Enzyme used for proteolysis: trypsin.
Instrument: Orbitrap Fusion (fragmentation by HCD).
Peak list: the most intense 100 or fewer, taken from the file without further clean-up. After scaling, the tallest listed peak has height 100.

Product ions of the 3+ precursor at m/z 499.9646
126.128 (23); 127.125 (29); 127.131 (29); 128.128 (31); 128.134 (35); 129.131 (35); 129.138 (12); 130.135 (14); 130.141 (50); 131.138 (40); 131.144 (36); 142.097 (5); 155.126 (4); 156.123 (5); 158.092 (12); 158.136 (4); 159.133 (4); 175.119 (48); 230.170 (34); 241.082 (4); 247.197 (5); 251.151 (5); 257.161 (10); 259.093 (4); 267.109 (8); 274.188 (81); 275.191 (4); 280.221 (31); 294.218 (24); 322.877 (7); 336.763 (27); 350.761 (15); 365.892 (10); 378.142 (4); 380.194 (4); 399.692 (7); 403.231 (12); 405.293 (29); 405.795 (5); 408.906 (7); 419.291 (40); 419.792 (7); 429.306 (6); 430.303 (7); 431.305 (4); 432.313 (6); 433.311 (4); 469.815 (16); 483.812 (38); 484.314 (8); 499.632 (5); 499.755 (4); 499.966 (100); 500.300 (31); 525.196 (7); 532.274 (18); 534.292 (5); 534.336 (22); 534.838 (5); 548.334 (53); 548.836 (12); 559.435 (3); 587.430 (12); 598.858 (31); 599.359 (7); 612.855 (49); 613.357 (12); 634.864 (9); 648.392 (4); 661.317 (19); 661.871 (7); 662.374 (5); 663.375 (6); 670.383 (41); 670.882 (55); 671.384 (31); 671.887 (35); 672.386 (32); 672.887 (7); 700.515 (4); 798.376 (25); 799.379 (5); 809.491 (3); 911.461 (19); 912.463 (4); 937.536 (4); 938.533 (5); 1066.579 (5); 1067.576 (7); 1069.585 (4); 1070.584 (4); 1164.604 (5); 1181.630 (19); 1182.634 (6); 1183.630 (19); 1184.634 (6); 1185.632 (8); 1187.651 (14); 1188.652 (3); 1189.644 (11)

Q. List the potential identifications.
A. [+229.1629]-K[+229.1629]IHEEEVR
How sure: 99%

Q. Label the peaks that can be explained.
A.
126.13,reporter
127.13,reporter
127.13,reporter
128.13,reporter
128.13,reporter
129.13,reporter
129.14,reporter
130.14,reporter
130.14,reporter
131.14,reporter
131.14,reporter
158.09,y1-NH3
175.12,y1
230.17,tag ion
241.08,internal EE-H2O
251.15,internal IH
257.16,y2-NH3
259.09,internal EE
267.11,internal HE
274.19,y2
275.19,y2 M+1
294.22,b1^2
350.76,b2^2
380.19,internal IHE
399.69,y6^2
403.23,y3
419.29,b3^2
419.79,b3^2 M+1
483.81,b4^2
484.31,b4^2 M+1
499.97,precursor^3
500.30,precursor^3 M+1
525.20,internal HEEE
532.27,y4
548.33,b5^2
548.84,b5^2 M+1
559.44,a1
587.43,b1
612.86,b6^2
613.36,b6^2 M+1
661.32,y5
700.52,b2
798.38,y6
799.38,y6 M+1
911.46,y7
912.46,y7 M+1

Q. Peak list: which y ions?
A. y1, y2, y3, y4, y5, y6 and y7.

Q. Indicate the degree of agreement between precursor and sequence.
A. theoretical_mz=499.9645; error=+0.2 ppm.

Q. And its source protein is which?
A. Glial fibrillary acidic protein (Gfap, P47819), residues 200 to 207.